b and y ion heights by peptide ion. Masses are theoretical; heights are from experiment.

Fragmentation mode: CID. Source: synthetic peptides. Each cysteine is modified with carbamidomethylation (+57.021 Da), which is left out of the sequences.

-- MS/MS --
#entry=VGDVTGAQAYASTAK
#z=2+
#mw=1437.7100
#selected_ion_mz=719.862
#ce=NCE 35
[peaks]
peak 272.124 I=17.0 b3
peak 319.198 I=5.0 y3
peak 356.187 I=2.0 y7 2+
peak 371.193 I=10.0 b4
peak 406.230 I=15.0 y4
peak 455.735 I=2.0 y9 2+
peak 472.240 I=13.0 b5
peak 477.267 I=21.0 y5
peak 484.246 I=3.0 y10 2+
peak 529.262 I=5.0 b6
peak 534.770 I=4.0 y11 2+
peak 584.304 I=7.0 y12 2+
peak 600.299 I=12.0 b7
peak 640.330 I=28.0 y6
peak 641.817 I=10.0 y13 2+
peak 670.328 I=4.0 y14 2+
peak 711.367 I=39.0 y7
peak 728.357 I=5.0 b8
peak 799.394 I=14.0 b9
peak 839.426 I=39.0 y8
peak 910.463 I=24.0 y9
peak 962.458 I=10.0 b10
peak 967.484 I=100.0 y10
peak 1033.495 I=12.0 b11
peak 1068.532 I=89.0 y11
peak 1120.527 I=4.0 b12
peak 1167.600 I=5.0 y12
peak 1221.575 I=2.0 b13
peak 1282.627 I=2.0 y13
peak 1292.612 I=2.0 b14

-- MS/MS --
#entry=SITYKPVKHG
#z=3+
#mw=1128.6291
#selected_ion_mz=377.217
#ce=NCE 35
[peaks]
peak 201.123 I=6.0 b2
peak 213.098 I=1.0 y2
peak 414.740 I=2.0 y7 2+
peak 465.234 I=100.0 b4
peak 537.314 I=2.0 y5

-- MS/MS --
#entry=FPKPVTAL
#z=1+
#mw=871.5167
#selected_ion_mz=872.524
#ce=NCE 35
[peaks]
peak 304.187 I=4.0 y3
peak 373.223 I=14.0 b3
peak 403.255 I=2.0 y4
peak 470.276 I=2.0 b4
peak 500.308 I=51.0 y5
peak 569.345 I=26.0 b5
peak 628.403 I=100.0 y6
peak 670.392 I=24.0 b6
peak 725.456 I=8.0 y7
peak 741.429 I=82.0 b7

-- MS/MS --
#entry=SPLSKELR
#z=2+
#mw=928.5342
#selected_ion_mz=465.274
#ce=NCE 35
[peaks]
peak 175.119 I=65.0 y1
peak 185.092 I=15.0 b2
peak 273.174 I=10.0 y4 2+
peak 288.203 I=40.0 y2
peak 298.176 I=25.0 b3
peak 321.676 I=15.0 b6 2+
peak 373.232 I=75.0 y6 2+
peak 385.208 I=45.0 b4
peak 417.246 I=35.0 y3
peak 421.758 I=60.0 y7 2+
peak 513.303 I=15.0 b5
peak 545.341 I=40.0 y4
peak 632.373 I=100.0 y5
peak 642.346 I=25.0 b6
peak 745.457 I=40.0 y6
peak 755.430 I=30.0 b7

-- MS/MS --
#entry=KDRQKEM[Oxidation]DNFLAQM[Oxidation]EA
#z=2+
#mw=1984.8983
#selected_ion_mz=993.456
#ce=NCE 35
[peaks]
peak 366.133 I=4.3 y3
peak 494.192 I=4.3 y4
peak 565.229 I=8.7 y5
peak 656.384 I=8.7 b5
peak 678.313 I=4.3 y6
peak 746.864 I=8.7 b12 2+
peak 785.426 I=8.7 b6
peak 810.894 I=17.4 b13 2+
peak 825.381 I=4.3 y7
peak 871.895 I=34.8 y14 2+
peak 884.411 I=30.4 b14 2+
peak 929.409 I=100.0 y15 2+
peak 932.462 I=8.7 b7
peak 939.424 I=39.1 y8
peak 948.933 I=43.5 b15 2+
peak 1047.489 I=43.5 b8
peak 1161.532 I=4.3 b9
peak 1308.600 I=8.7 b10
peak 1421.684 I=21.7 b11
peak 1492.721 I=17.4 b12

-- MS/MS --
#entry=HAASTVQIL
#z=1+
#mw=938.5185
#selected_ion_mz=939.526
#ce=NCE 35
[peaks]
peak 367.172 I=2.0 b4
peak 468.220 I=3.0 b5
peak 567.289 I=21.0 b6
peak 660.393 I=2.0 y6
peak 695.347 I=37.0 b7
peak 731.430 I=3.0 y7
peak 808.431 I=100.0 b8

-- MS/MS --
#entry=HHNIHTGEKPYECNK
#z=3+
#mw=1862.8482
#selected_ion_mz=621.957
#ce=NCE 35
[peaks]
peak 275.125 I=14.0 b2
peak 399.194 I=1.0 b7 2+
peak 405.676 I=7.0 y6 2+
peak 421.186 I=2.0 y3
peak 463.715 I=5.0 b8 2+
peak 469.724 I=4.0 y7 2+
peak 502.252 I=5.0 b4
peak 527.763 I=27.0 b9 2+
peak 534.245 I=2.0 y8 2+
peak 550.229 I=7.0 y4
peak 562.756 I=3.0 y9 2+
peak 576.289 I=100.0 b10 2+
peak 613.280 I=21.0 y10 2+
peak 639.311 I=15.0 b5
peak 657.821 I=2.0 b11 2+
peak 681.809 I=9.0 y11 2+
peak 713.292 I=6.0 y5
peak 722.342 I=18.0 b12 2+
peak 738.351 I=6.0 y12 2+
peak 740.359 I=7.0 b6
peak 795.372 I=70.0 y13 2+
peak 797.380 I=5.0 b7
peak 802.357 I=4.0 b13 2+
peak 810.345 I=58.0 y6
peak 859.379 I=27.0 b14 2+
peak 863.902 I=47.0 y14 2+
peak 926.423 I=10.0 b8
peak 938.440 I=5.0 y7
peak 1054.518 I=2.0 b9
peak 1124.504 I=5.0 y9
peak 1225.552 I=3.0 y10